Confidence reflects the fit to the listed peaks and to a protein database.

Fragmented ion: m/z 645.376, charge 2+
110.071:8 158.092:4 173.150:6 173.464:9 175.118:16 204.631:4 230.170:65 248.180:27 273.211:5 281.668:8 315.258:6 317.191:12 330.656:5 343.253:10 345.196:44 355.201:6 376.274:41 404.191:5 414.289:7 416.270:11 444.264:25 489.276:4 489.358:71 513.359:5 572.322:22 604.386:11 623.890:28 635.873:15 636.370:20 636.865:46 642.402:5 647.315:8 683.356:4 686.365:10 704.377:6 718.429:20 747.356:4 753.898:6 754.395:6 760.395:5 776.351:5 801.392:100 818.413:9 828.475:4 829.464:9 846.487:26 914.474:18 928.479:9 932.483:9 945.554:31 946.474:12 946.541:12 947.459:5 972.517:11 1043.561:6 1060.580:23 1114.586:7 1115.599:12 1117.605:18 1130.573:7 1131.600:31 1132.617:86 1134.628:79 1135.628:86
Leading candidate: (+229.16)-DVQNDIK(+229.16)
P(correct): 0.99
Modified residues: a TMT 6/10/11-plex tag on the N-terminus and a TMT 6/10/11-plex tag on K7; Molecular formula: C50[13C]8H98N12[15N]2O18; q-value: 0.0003; Source protein: Endoplasmic reticulum chaperone BiP (CTHT_0044200, G0S916); Residues: 118-124; Organism: Chaetomium thermophilum; Neutral mass: 1288.737 Da
Fragment annotation:
110.071 8 ?
158.092 4 ?
173.150 6 ?
173.464 9 ?
175.118 16 ?
204.631 4 ?
230.170 65 whole tag
248.180 27 ?
273.211 5 ?
281.668 8 ?
315.258 6 ?
317.191 12 ?
330.656 5 ?
343.253 10 ?
345.196 44 b1
355.201 6 ?
376.274 41 y1
404.191 5 ?
414.289 7 ?
416.270 11 a2
444.264 25 b2
489.276 4 ?
489.358 71 y2
513.359 5 ?
572.322 22 b3
604.386 11 y3
623.890 28 ?
635.873 15 ?
636.370 20 parent-H2O++
636.865 46 parent-NH3++
642.402 5 ?
647.315 8 ?
683.356 4 ?
686.365 10 b4
704.377 6 ?
718.429 20 y4
747.356 4 ?
753.898 6 ?
754.395 6 ?
760.395 5 ?
776.351 5 ?
801.392 100 b5
818.413 9 ?
828.475 4 y5-H2O
829.464 9 y5-NH3
846.487 26 y5
914.474 18 b6
928.479 9 ?
932.483 9 ?
945.554 31 y6
946.474 12 ?
946.541 12 ?
947.459 5 ?
972.517 11 ?
1043.561 6 ?
1060.580 23 ?
1114.586 7 ?
1115.599 12 ?
1117.605 18 ?
1130.573 7 ?
1131.600 31 ?
1132.617 86 ?
1134.628 79 ?
1135.628 86 ?

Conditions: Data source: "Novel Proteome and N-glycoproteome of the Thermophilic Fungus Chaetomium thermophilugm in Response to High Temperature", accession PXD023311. Origin (species): Thermochaetoides thermophila. Conditions of this sample: strain: CGMCC 3.17990; material: mycelium; medium: CCM medium; time: 3 days growth; temperature: 30, 50 and 55 °C mixed in one TMT set; fraction: 8. For digestion, trypsin was used. Instrument: Q Exactive Plus, HCD.